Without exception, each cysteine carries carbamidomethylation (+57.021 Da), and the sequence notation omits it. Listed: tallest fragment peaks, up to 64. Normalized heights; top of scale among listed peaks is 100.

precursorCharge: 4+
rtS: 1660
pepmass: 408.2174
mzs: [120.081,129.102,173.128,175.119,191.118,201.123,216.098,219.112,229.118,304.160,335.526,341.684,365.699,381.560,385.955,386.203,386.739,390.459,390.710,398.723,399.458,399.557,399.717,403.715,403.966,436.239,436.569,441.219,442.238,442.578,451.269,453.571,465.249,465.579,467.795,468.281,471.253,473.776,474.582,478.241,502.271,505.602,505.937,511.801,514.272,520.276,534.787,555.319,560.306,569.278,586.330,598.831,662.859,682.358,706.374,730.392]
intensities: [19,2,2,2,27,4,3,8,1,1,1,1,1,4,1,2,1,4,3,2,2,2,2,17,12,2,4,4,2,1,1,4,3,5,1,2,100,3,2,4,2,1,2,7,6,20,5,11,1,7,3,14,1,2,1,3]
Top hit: AFSQKICLIQHER [very high, 99%]
PTMs: only the fixed ones
Elemental formula: C71H116N22O20S
Precursor error: -3.2 ppm
Share of listed intensity explained: 75%
Observed mass: 1628.840 Da
Order taken from the database: C7-L8
Labelled peaks: 175.12 y1, 304.16 y2, 441.22 y3, 569.28 y4, 682.36 y5, 341.68 y5++, 478.24 y7++, 534.79 y8++, 598.83 y9++, 399.56 y9+++, 662.86 y10++, 442.24 y10+++, 706.37 y11++, 471.25 y11+++, 520.28 y12+++, 390.46 y12++++, 219.11 b2, 191.12 a2, 403.72 parent-H2O++++, 403.97 parent-NH3++++, 216.10 internal SQ, 120.08 Imm-F, 390.71 y12++++ iso1

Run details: Recorded for this sample: run type: standard. Fragmented using HCD. No biological sample was used; the peptides were synthesised.